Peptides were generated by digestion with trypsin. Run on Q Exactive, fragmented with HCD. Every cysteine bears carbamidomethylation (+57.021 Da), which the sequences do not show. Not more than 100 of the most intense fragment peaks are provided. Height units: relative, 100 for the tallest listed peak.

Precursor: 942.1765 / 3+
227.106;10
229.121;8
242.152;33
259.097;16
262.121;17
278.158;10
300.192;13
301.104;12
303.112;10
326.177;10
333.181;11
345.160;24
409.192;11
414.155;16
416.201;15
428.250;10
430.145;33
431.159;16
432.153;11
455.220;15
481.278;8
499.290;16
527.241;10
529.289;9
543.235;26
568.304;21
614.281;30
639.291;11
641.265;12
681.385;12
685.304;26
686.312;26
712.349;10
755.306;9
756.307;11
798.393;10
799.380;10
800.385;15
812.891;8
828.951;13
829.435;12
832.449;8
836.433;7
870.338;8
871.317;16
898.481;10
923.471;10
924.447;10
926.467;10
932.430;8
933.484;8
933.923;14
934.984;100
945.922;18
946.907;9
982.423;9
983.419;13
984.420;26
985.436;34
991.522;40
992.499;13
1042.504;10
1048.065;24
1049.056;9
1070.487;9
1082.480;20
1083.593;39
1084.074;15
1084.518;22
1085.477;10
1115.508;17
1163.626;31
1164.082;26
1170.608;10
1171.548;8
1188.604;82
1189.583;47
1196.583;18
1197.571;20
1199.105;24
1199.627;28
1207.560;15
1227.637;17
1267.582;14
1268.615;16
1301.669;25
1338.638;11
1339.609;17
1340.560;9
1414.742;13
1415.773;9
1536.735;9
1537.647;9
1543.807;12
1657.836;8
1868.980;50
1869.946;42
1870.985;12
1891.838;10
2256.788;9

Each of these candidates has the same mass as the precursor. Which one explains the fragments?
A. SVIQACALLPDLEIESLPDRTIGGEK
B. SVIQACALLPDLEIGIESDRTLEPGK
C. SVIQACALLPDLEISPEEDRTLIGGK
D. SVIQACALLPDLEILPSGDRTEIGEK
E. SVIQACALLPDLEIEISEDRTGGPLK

D: SVIQACALLPDLEILPSGDRTEIGEK. Matched b and y ions per candidate: 14 for A, 13 for B, 13 for C, 16 for D and 13 for E.

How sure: firm
Labelled peaks: 300.19: b3, 303.11: internal ACA, 333.18: y3, 345.16: internal CAL, 428.25: b4, 481.28: b5-H2O, 499.29: b5, 681.39: internal PDLEIL, 712.35: b7-H2O, 828.95: y15^2, 832.45: y7, 926.47: y17-NH3^2, 934.98: y17^2, 991.52: y18^2, 1048.07: y19^2, 1083.59: y20^2, 1171.55: y11-NH3, 1188.60: y11, 1199.11: y22^2, 1301.67: y12, 1414.74: y13, 1543.81: y14, 1868.98: y17